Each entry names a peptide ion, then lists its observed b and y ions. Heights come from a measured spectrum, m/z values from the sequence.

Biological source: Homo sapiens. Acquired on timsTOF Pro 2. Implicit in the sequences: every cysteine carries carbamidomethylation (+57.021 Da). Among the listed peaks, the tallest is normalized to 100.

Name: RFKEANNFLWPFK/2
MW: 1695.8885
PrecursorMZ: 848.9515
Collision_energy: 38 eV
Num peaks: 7
294.1812 87 y2
391.2340 71 y3
577.3133 100 y4
951.5087 95 y7
1007.5057 68 b8
1120.5898 60 b9
1306.6691 37 b10

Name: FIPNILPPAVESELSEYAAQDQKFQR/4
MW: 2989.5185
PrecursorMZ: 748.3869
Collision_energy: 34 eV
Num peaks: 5
475.2462 100 y7++
510.7647 62 y8++
821.4265 89 y6
949.4850 43 y7
1020.5221 37 y8

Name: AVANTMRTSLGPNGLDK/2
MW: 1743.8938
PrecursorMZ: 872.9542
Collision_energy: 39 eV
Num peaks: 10
262.1397 76 y2
356.1928 100 b4
700.3624 55 y7
744.3821 57 b7
813.4465 73 y8
845.4298 70 b8
1001.5262 17 y10
1045.5459 26 b10
1102.5674 59 b11
1370.6846 34 b14

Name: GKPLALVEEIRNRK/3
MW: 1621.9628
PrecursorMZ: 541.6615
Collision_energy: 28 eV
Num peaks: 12
343.7246 2 y5++
408.2459 9 y6++
467.2976 7 b5
472.7672 8 y7++
522.3015 10 y8++
578.8435 6 y9++
603.8639 7 b11++
614.3621 42 y10++
670.9041 16 y11++
686.4420 6 y5
719.4304 100 y12++
944.5272 4 y7

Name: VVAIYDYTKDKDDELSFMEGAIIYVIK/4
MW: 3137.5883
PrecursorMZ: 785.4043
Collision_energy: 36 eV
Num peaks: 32
270.1812 55 b3
383.2653 59 b4
503.3026 41 y9++
522.3286 47 y4
546.3286 35 b5
568.8228 56 y10++
635.4127 82 y5
648.8453 63 b11++
661.3555 36 b6
685.8730 61 y12++
742.4151 78 y13++
748.4968 100 y6
819.5339 44 y7
824.4189 24 b7
828.3936 31 b14++
864.4498 47 y15++
876.5553 79 y8
925.4666 44 b8
928.4517 49 b16++
1001.9858 39 b17++
1005.5979 38 y9
1043.5243 45 y18++
1053.5615 25 b9
1067.5061 39 b18++
1132.0273 39 b19++
1136.6384 11 y10
1160.5381 32 b20++
1196.0566 17 b21++
1252.5988 37 b22++
1283.7068 29 y11
1370.7389 26 y12
1390.6724 50 b24++

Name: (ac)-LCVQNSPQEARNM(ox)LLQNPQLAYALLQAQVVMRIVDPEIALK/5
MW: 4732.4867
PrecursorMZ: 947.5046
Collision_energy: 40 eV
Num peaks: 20
573.3607 18 y5
577.3506 31 y10++
642.8708 40 y11++
657.3025 13 b5
670.4134 49 y6
692.4050 29 y12++
741.9393 36 y13++
785.4404 32 y7
805.9686 39 y14++
841.4871 33 y15++
884.5088 27 y8
905.5164 100 y16++
962.0584 40 y17++
1018.6005 39 y18++
1054.1190 31 y19++
1135.6506 22 y20++
1171.1692 29 y21++
1227.7113 26 y22++
1340.2670 16 y24++
1383.8029 13 y12

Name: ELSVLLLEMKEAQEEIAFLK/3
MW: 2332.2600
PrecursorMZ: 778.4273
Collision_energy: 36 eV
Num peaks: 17
243.1339 66 b2
407.2653 35 y3
429.2344 30 b4
478.3024 44 y4
542.3184 36 b5
655.4025 58 b6
718.8763 43 y12++
720.4291 37 y6
783.3976 43 y13++
839.9396 22 y14++
849.4716 45 y7
871.9477 35 b15++
896.4817 100 y15++
953.0237 68 y16++
1046.0740 33 y18++
1048.5674 40 y9
1177.6100 26 y10

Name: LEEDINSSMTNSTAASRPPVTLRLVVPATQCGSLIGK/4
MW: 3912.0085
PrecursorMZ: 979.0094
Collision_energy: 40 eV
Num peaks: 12
372.1765 23 b3
487.2035 70 b4
574.3559 17 y6
600.2875 100 b5
714.3304 69 b6
801.3625 69 b7
888.3945 61 b8
1019.4350 53 b9
1034.5299 59 y10
1050.9969 28 b20++
1131.5826 38 y11
1657.3713 8 y32++

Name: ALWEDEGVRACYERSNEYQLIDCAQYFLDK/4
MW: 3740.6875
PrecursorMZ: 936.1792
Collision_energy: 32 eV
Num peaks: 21
262.1397 28 y2
375.2238 26 y3
522.2922 20 y4
580.2581 45 y9++
636.8001 100 y10++
685.3555 30 y5
693.3421 27 y11++
744.3199 6 b6
813.4141 34 y6
884.4512 23 y7
900.4098 16 b8
1044.4819 16 y8
1114.9869 41 b18++
1146.5337 7 y18++
1159.5088 19 y9
1179.0162 29 b19++
1235.5582 15 b20++
1272.5929 11 y10
1292.1002 27 b21++
1349.6138 22 b22++
1385.6770 6 y11

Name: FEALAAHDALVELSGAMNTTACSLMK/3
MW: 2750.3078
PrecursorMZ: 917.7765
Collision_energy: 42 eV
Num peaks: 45
277.1183 46 b2
278.1533 29 y2
348.1554 31 b3
391.2374 26 y3
461.2395 32 b4
463.7220 10 b9++
478.2694 36 y4
513.2413 7 y9++
520.2640 95 b10++
532.2766 22 b5
569.7982 33 b11++
578.7616 35 y10++
634.3195 100 b12++
638.3000 25 y5
642.7909 50 y12++
686.3069 35 y13++
690.8615 67 b13++
709.3372 58 y6
734.3776 36 b14++
740.3726 38 b7
762.8883 34 b15++
798.4069 34 b16++
807.3702 16 y15++
810.3848 58 y7
855.3995 30 b8
911.4325 66 y8
913.4465 16 y17++
920.9485 30 b18++
926.4366 31 b9
971.4724 34 b19++
1025.4755 47 y9
1039.5208 59 b10
1057.5148 26 b21++
1138.5891 60 b11
1156.5159 26 y10
1227.5530 36 y11
1238.1057 27 y24++
1267.6317 23 b12
1284.5745 32 y12
1371.6066 25 y13
1380.7158 33 b13
1467.7478 15 b14
1484.6906 14 y14
1524.7693 27 b15
1595.8064 6 b16

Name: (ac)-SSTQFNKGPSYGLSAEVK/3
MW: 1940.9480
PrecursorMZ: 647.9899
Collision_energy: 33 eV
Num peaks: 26
318.1296 27 b3
433.7346 41 y8++
446.2609 47 y4
525.7769 55 y10++
533.2930 51 y5
538.7540 43 b10++
593.2566 37 b5
618.3351 39 y12++
646.3770 22 y6
675.3566 100 y13++
703.3985 82 y7
707.2995 4 b6
748.8544 58 b14++
748.8908 100 y14++
812.9201 45 y15++
835.3945 60 b7
863.4440 56 y16++
866.4618 40 y8
892.4159 43 b8
898.4285 28 b17++
906.9600 38 y17++
953.4938 24 y9
1050.5466 10 y10
1107.5681 29 y11
1296.5854 31 b12
1349.7059 37 y13

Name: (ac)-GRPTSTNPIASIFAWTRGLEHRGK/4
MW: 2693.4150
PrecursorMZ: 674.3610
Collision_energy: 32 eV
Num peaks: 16
370.2141 37 y6++
483.7538 30 b9++
497.2943 29 y4
620.3389 30 y10++
626.3369 20 y5
655.8575 44 y11++
729.3917 83 y12++
785.9337 28 y13++
796.4424 22 y7
829.4497 44 y14++
864.9683 100 y15++
921.5103 55 y16++
966.5003 10 b9
970.0367 28 y17++
1053.5912 16 y9
1171.6218 2 y21++

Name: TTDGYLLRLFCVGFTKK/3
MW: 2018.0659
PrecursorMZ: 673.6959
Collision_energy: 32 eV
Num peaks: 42
203.1026 2 b2
275.2078 1 y2
290.6763 5 y5++
318.1296 8 b3
340.2105 1 y6++
375.1510 6 b4
376.2554 2 y3
420.2258 4 y7++
460.7455 8 b8++
493.7600 3 y8++
517.2875 5 b9++
523.3239 3 y4
538.2144 6 b5
550.3021 2 y9++
580.3453 12 y5
590.8217 3 b10++
628.3526 5 y10++
651.2985 2 b6
670.8370 4 b11++
679.4138 9 y6
684.8947 24 y11++
720.3712 3 b12++
741.4367 28 y12++
748.8820 3 b13++
764.3825 4 b7
822.4161 5 b14++
822.9684 23 y13++
839.4444 9 y7
851.4791 32 y14++
872.9400 4 b15++
908.9926 100 y15++
920.4836 1 b8
959.5164 22 y16++
986.5128 4 y8
1033.5676 4 b9
1099.5969 3 y9
1180.6361 2 b10
1255.6980 3 y10
1340.6667 2 b11
1368.7820 3 y11
1439.7351 2 b12
1496.7566 2 b13

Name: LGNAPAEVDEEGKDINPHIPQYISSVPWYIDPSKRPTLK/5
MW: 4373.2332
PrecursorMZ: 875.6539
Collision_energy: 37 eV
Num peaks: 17
285.1557 55 b3
356.1928 99 b4
453.2456 63 b5
458.2973 65 y4
463.7927 75 y8++
524.2827 53 b6
659.3799 37 y11++
800.9459 64 y13++
850.4802 43 y14++
875.4182 85 b17++
926.5782 45 y8
994.0542 67 y17++
1000.4896 100 b19++
1049.0160 41 b20++
1075.5858 57 y18++
1188.1415 43 y20++
1251.1190 32 b23++